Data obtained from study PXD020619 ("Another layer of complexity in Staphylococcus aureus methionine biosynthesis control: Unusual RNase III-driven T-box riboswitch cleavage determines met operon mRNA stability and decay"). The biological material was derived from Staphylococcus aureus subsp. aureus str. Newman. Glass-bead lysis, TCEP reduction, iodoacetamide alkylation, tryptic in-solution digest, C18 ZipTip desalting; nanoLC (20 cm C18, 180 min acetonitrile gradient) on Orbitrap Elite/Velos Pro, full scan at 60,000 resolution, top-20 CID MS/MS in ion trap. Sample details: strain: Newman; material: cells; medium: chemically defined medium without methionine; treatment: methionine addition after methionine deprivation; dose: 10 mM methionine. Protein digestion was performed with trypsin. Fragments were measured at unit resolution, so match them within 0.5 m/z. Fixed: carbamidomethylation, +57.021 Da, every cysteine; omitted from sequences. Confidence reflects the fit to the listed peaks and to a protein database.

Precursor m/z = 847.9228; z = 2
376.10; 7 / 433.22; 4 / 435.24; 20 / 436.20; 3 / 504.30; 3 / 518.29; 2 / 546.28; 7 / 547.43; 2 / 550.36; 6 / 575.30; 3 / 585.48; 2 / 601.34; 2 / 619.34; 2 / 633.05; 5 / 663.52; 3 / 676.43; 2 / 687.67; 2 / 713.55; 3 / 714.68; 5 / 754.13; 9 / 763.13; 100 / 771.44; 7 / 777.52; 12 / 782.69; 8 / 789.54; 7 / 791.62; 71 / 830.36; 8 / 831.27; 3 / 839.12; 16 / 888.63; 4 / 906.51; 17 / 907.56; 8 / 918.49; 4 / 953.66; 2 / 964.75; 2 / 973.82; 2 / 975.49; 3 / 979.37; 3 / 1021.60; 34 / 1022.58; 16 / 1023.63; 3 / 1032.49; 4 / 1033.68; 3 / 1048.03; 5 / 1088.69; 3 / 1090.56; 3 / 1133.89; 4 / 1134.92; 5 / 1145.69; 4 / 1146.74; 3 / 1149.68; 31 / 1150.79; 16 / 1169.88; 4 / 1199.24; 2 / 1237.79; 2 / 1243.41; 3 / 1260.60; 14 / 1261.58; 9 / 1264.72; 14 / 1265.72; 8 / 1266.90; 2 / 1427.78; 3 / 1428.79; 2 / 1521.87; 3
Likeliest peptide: IGPYDKDENIDFLR
ID confidence: 99%
Explained intensity: 83%
Bonds covered: 11 of 13
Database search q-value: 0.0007
From protein: Serine-protein kinase RsbW (rsbW, A6QIR1)
Location: 99-112
Organism: Staphylococcus aureus
Neutral mass: 1693.831 Da
Order not fixed by the main ion series: F12-R14
Fragment ions:
y12++ 763.13
y13++ 791.62
y8 1021.60
y9 1149.68
y3 435.24
y7 906.51
y8 isotope 1022.58
p-H2O++ 839.12
y9 isotope 1150.79
y10 1264.72
b11 1260.60
y6 777.52
b11 isotope 1261.58
y12-H2O++ 754.13
y13-H2O++ 782.69
y7 isotope 907.56
y10 isotope 1265.72
b5 546.28
b7 789.54
b7-H2O 771.44
y4 550.36
y10++ 633.05
y7-H2O 888.63
b10 1145.69
b8 918.49
b9 1032.49
y3 isotope 436.20
y5 663.52
y11 1427.78
y9++ 575.30
b10 isotope 1146.74
b9 isotope 1033.68
y11 isotope 1428.79
a5 518.29
b5 isotope 547.43